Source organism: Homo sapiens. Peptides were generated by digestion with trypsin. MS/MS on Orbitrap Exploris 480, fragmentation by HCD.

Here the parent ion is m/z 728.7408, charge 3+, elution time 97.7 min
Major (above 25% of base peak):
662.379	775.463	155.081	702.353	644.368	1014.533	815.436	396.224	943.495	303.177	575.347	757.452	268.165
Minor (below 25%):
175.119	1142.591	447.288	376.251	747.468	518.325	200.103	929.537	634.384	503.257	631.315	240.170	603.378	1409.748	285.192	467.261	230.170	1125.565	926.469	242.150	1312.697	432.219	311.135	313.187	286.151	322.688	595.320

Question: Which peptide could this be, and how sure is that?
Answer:
1. (+304.21)-AAAGSLPGLQAQLAQAEQR - 0.99

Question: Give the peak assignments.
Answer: {"y1": 175.119, "y2": 303.177, "y3": 432.219, "y4": 503.257, "y5": 631.315, "y6": 702.353, "y7": 815.436, "y8": 943.495, "y9": 1014.533, "y10": 1142.591, "y12": 1312.697, "y13": 1409.748, "b1": 376.251, "b2": 447.288, "b3": 518.325, "b4": 575.347, "b5": 662.379, "b6": 775.463, "b8": 929.537, "y2-NH3": 286.151, "y8-NH3": 926.469, "y10-NH3": 1125.565, "b5-H2O": 644.368, "b6-H2O": 757.452, "a5": 634.384, "a6": 747.468, "int(PG)": 155.081, "int(QA)": 200.103, "int(LQ)": 242.150, "int(LPG)": 268.165, "int(LQA)": 313.187, "int(PGLQ)": 396.224, "int(PGLQA)": 467.261, "int(PGLQAQ)": 595.320}

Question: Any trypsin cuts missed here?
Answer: Missed cleavages: none.

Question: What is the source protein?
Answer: FYVE and coiled-coil domain-containing protein 1 (FYCO1, Q9BQS8), residues 970 to 988.